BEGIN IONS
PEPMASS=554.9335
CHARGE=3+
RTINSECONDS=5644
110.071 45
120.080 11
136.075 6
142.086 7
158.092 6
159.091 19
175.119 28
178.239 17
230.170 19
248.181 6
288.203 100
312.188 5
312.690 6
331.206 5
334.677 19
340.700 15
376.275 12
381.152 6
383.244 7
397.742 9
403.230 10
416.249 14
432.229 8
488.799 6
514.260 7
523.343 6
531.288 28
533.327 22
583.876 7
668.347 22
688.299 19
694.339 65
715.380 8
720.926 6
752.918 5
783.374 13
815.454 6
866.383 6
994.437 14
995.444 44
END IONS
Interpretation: [TMT6plex]-WYDWDHQDLR
How sure: 0.99
Calculated mass: 1661.7789 Da
Precursor mass error: -0.2 ppm
Bonds covered: 8 of 9
From protein: Complex I-ASHI (NMRK1, A0ABI7YWV1)
Precursor neutral mass: 1661.779 Da
Order not shown by the fragments: Y2-D3
Identified fragments: y1 175.119, y2 288.203, y3 403.230, y4 531.288, y5 668.347, y5^2 334.677, y6 783.374, b1 416.249, b3 694.339, b5 995.444, b8^2 688.299, y1-NH3 158.092, y4-NH3 514.260, internal DHQ 381.152, Imm-H 110.071, Imm-Y 136.075, Imm-W 159.091, whole tag 230.170

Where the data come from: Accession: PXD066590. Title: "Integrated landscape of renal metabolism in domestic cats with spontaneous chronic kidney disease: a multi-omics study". Organism of origin: Felis catus. Sample conditions: material: kidney medulla. Proteolysis: trypsin. Instrument for these spectra: Orbitrap Fusion Lumos.